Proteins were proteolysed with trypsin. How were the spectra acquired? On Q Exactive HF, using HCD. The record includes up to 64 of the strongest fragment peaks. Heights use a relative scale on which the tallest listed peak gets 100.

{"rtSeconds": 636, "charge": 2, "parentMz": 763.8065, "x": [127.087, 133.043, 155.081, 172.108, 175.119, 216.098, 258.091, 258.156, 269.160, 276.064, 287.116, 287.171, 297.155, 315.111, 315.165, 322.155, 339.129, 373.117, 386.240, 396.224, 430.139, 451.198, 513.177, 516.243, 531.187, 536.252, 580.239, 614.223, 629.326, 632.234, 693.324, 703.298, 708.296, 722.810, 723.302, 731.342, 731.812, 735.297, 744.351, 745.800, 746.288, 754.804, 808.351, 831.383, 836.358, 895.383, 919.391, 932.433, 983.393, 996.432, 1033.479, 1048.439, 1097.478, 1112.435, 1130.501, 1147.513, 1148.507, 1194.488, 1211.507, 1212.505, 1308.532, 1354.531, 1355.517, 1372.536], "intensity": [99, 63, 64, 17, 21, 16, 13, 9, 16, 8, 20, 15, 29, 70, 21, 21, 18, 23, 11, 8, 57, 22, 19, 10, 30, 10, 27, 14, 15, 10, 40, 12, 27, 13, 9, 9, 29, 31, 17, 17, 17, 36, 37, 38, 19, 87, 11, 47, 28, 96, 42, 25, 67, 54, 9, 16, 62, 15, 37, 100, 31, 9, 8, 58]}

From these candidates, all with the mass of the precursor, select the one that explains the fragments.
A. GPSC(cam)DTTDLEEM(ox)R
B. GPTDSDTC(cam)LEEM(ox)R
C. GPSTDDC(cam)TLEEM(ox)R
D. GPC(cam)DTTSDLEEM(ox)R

(D)

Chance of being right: 0.99
What each peak is:
- 1212.505: y10+
- 127.087: a2+
- 996.432: y8+
- 895.383: y7+
- 315.111: b3+
- 1097.478: y9+
- 155.081: b2+
- 133.043: imm. C(cam)
- 1148.507: y10-CH4SO+
- 1372.536: y11+
- 430.139: b4+
- 932.433: y8-CH4SO+
- 1033.479: y9-CH4SO+
- 693.324: y5+
- 831.383: y7-CH4SO+
- 808.351: y6+
- 754.804: p-H2O++
- 735.297: y12++
- 1308.532: y11-CH4SO+
- 531.187: b5+
- 731.812: p-CH4SO++
- 580.239: y4+
- 373.117: int PC(cam)D
- 451.198: y3+
- 175.119: y1+
- 322.155: y2+
- 287.116: a3+
- 513.177: b5-H2O+
- 744.351: y6-CH4SO+
- 1194.488: y10-H2O+
- 629.326: y5-CH4SO+
- 614.223: b6-H2O+
- 258.091: int PC(cam)
- 703.298: y12-CH4SO++
- 516.243: y4-CH4SO+
- 632.234: b6+
- 1354.531: y11-H2O+
- 258.156: y2-CH4SO+
- 276.064: int C(cam)D
- 1355.517: y11-NH3+